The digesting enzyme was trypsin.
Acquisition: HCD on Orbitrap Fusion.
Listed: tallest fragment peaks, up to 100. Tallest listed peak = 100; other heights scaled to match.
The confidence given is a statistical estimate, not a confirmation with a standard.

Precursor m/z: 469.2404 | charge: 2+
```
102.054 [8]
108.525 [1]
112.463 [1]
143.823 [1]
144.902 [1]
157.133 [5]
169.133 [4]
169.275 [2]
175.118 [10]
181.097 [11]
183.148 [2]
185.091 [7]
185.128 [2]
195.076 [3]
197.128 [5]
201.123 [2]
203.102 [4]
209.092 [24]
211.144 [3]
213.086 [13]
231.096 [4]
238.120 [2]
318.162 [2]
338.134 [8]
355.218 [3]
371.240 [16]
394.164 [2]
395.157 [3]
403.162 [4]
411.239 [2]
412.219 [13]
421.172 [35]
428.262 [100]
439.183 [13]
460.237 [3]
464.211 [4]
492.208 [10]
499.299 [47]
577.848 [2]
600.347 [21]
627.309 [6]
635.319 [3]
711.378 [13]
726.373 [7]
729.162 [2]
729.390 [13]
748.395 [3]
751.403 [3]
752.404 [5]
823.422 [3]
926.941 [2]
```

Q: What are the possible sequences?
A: (-17.03)-QPETAGPVR (99%)

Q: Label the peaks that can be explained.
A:
  175.118 y1
  371.240 y3
  428.262 y4
  499.299 y5
  600.347 y6
  729.390 y7
  209.092 b2
  338.134 b3
  439.183 b4
  411.239 y4-NH3
  711.378 y7-H2O
  421.172 b4-H2O
  492.208 b5-H2O
  181.097 a2
  460.237 precursor-H2O^2
  169.133 internal PV-CO
  197.128 internal PV
  203.102 internal ET-CO
  213.086 internal ET-H2O
  231.096 internal ET
  102.054 Imm-E

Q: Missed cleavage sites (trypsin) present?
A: Count: 0.